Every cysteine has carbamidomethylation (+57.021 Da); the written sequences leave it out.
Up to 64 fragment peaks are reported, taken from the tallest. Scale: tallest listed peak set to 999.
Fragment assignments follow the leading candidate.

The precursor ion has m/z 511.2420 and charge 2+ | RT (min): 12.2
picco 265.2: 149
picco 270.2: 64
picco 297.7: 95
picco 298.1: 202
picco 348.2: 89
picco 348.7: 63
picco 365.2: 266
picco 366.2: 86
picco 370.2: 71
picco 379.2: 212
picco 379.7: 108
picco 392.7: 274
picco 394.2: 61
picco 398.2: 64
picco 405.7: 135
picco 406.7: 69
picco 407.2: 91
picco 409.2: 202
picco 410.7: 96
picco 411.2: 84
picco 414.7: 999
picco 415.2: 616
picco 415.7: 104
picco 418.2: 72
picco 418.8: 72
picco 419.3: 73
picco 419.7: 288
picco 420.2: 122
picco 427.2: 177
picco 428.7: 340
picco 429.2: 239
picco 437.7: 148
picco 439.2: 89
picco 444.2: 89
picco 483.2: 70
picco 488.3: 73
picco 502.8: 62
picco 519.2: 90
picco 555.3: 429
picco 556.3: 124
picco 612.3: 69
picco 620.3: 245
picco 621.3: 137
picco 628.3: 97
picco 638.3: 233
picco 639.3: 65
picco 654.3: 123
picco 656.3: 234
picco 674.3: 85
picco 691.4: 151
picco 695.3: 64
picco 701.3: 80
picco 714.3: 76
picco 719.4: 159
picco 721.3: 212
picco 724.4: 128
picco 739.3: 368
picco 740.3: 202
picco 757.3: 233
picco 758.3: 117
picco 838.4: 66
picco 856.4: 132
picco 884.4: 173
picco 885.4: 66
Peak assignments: 265.2 y2, 270.2 a2, 298.1 b2, 348.2 y3-H2O, 366.2 y3, 409.2 b3-H2O, 427.2 b3, 428.7 b7++, 555.3 b4, 556.3 b4 isotope, 638.3 b5-H2O, 656.3 b5, 724.4 y6, 739.3 b6-H2O, 757.3 b6, 758.3 b6 isotope, 838.4 b7-H2O, 856.4 b7, 884.4 y7, 885.4 y7 isotope
Rank 1: HCEKTTVF
Assignment confidence: 99%
Mass error: -0.4 ppm

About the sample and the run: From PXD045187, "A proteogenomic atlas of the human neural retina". Organism of origin: Homo sapiens. Proteogenomic atlas of the healthy human neural retina, combining long-read RNA sequencing, whole-genome sequencing and shotgun proteomics to find novel transcript and protein isoforms. Neural retina from three donors without visual impairment was digested with several proteases to maximise coverage and searched against a custom database of predicted novel open reading frames. The sample: material: neural retina; clinical group: healthy (no visual impairment). The protease used was chymotrypsin. The mass spectrometer used for acquisition was timsTOF Pro 2. Fragment tolerance: 0.5 m/z.